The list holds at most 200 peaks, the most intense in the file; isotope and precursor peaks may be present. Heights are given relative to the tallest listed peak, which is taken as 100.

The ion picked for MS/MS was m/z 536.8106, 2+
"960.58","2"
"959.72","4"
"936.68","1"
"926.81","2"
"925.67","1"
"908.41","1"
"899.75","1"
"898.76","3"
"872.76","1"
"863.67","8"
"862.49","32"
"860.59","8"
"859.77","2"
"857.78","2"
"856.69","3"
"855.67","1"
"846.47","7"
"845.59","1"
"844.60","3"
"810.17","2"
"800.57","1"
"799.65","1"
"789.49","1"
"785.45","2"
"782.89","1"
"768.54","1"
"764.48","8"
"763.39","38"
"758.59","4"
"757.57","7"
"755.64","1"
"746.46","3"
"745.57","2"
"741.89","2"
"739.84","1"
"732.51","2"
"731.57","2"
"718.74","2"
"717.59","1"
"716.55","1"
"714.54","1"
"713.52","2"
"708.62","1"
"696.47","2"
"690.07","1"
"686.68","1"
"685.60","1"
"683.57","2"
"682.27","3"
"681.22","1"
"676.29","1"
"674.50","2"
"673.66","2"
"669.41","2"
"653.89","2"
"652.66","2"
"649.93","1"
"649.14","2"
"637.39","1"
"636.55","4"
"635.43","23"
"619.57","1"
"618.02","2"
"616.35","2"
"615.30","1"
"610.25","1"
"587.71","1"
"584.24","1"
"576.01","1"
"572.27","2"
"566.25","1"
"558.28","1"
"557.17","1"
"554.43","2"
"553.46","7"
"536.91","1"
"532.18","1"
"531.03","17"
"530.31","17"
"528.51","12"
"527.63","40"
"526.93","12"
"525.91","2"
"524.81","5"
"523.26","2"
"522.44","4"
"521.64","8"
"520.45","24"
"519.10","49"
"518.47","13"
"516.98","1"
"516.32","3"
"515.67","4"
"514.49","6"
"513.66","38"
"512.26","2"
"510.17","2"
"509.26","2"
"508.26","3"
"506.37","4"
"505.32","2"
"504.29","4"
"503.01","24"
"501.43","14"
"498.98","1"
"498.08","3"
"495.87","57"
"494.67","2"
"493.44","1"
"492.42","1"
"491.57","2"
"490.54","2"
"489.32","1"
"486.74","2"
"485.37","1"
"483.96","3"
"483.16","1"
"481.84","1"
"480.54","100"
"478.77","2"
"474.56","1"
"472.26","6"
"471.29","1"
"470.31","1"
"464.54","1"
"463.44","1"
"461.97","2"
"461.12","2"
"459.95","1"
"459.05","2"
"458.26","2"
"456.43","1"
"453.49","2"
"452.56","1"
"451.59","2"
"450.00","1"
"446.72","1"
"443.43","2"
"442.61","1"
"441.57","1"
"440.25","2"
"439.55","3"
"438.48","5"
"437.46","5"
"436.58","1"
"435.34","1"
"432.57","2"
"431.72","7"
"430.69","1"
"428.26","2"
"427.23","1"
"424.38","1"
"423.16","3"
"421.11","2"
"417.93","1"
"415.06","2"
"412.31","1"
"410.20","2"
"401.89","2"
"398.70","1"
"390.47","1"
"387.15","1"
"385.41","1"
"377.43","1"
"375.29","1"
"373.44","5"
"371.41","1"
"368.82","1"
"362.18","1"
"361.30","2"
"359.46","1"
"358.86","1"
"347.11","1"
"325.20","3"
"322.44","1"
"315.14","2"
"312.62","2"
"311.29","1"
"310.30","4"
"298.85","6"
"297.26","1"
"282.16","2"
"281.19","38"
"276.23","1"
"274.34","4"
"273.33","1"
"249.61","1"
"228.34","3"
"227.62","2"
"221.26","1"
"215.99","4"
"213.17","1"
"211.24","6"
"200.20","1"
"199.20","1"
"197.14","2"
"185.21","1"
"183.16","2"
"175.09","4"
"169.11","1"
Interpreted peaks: 175.09 -> y1, 183.16 -> a2, 211.24 -> b2, 274.34 -> y2, 310.30 -> b3, 480.54 -> y8^2, 520.45 -> y4, 521.64 -> y4 M+1, 527.63 -> parent-H2O^2, 553.46 -> b5, 554.43 -> b5 M+1, 635.43 -> y5, 636.55 -> y5 M+1, 746.46 -> y6-NH3, 763.39 -> y6, 764.48 -> y6 M+1, 844.60 -> y7-H2O, 845.59 -> y7-H2O M+1, 862.49 -> y7, 863.67 -> y7 M+1, 959.72 -> y8, 960.58 -> y8 M+1
Rank 1: LPVQDFVVR
ID confidence: confident
Also possible: nothing close
Theoretical neutral mass: 1071.6077 Da
Error: -1.0 ppm
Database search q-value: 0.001
Observed mass: 1071.607 Da

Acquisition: Conditions of this sample: organism: Glycine max. Digest: trypsin. Spectrometer: LTQ Orbitrap. MS2 resolution: low (0.5 m/z tolerance).